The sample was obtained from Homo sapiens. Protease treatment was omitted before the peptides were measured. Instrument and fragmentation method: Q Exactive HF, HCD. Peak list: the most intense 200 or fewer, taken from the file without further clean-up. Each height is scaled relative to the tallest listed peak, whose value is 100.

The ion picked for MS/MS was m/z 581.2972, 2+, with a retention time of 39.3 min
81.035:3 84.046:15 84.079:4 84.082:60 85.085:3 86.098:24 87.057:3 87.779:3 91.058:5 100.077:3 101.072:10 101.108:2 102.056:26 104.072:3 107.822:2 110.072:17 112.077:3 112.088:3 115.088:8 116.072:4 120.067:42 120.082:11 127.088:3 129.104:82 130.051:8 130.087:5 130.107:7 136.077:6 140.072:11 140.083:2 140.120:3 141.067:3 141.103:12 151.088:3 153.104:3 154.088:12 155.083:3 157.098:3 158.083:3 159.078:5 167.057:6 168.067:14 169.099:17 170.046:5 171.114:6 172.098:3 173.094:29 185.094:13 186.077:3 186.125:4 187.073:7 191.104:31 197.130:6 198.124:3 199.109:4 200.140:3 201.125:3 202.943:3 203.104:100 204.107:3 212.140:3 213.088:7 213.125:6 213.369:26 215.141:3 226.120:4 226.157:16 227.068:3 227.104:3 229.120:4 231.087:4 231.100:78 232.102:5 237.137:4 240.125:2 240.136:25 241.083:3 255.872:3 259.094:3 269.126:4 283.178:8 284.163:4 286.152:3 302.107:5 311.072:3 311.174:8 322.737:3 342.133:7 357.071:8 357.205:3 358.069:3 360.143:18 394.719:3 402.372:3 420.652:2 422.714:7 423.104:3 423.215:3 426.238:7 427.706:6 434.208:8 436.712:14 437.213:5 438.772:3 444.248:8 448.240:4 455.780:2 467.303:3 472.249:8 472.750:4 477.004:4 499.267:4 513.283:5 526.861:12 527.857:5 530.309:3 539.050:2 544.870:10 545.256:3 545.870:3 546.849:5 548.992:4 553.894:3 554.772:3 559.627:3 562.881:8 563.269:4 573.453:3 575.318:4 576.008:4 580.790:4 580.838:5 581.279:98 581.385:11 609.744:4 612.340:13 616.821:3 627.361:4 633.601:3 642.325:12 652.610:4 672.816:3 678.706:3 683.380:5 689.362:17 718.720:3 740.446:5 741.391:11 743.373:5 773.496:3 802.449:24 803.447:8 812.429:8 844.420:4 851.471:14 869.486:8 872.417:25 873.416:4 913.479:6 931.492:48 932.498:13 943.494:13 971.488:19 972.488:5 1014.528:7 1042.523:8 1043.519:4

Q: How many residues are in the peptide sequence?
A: Residues: 10.

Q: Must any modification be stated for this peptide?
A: No, nothing to report.

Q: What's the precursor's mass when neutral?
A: 1160.580 Da, i.e. (m/z − 1.00728) × 2.

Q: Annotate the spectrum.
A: y1 +T 120.067, y2 +A 191.104, y5 +REV 575.318, y6 +N 689.362, y7 +L 802.449, y8 +E 931.492, b2 +TE 231.100, b3 +E 360.143, b6 +LNR 743.373, b7 +E 872.417, b7++ 436.712, b8 +V 971.488, b9 +A 1042.523, y1-H2O 102.056, y2-H2O 173.094, y8-H2O 913.479, b2-H2O 213.088, b3-H2O 342.133, b7-H2O++ 427.706, a2 203.104, a7 844.420, a8 943.494, a9 1014.528, internal-VA 171.114, internal-EV-CO 201.125, internal-EV 229.120, internal-EE-H2O 241.083, internal-EE 259.094, internal-RE 286.152, internal-NREV 499.267, internal-ELNR 513.283, Imm-E-H2O 84.046, Imm-L/I 86.098, Imm-N 87.057, Imm-R-NH3 112.088, a2 M+1 204.107, b2 M+1 232.102, b7++ M+1 437.213, y7 M+1 803.447, b7 M+1 873.416, y8 M+1 932.498, b8 M+1 972.488, b9 M+1 1043.519

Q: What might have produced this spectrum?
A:
- TEELNREVAT (0.99)

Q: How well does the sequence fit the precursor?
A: Calc. m/z 581.2909, error +10.8 ppm.

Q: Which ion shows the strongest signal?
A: m/z 203.104 is identified as a2, representing the first 2 residues (TE), charge 1+, minus CO.

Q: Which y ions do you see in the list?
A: y1, y2, y5, y6, y7 and y8.

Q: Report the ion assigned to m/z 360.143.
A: Identity of m/z 360.143: b3 - the first 3 residues (TEE), charge 1+.